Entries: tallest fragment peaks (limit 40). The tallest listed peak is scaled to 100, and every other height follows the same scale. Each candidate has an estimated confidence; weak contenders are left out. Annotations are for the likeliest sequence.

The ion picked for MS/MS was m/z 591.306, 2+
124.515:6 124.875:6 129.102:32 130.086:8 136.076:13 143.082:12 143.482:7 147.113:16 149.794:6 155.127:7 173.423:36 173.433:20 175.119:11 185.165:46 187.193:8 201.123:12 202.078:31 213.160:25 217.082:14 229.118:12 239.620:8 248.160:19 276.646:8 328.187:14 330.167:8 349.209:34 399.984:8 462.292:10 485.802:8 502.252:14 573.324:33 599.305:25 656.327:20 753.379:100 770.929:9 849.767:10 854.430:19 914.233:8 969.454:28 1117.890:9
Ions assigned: y1 147.113 | y4 502.252 | y5 599.305 | y6 656.327 | y7 753.379 | y8 854.430 | y9 969.454 | b2 213.160 | b3 328.187 | y1-H2O 129.102 | y1-NH3 130.086 | a2 185.165 | internal LD-CO 201.123 | internal DT 217.082 | internal LD 229.118 | internal LDT 330.167
Proposed peptides:
1) VLDTPGPPEEK [high]
Mods: none; Formula: C52H84N12O19; Share of listed intensity explained: 55%; Backbone bonds with an ion: 7 of 10; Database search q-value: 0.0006; Taxon: Salmo salar

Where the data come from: The digesting enzyme was trypsin. Instrument: Orbitrap Fusion; fragmentation: HCD.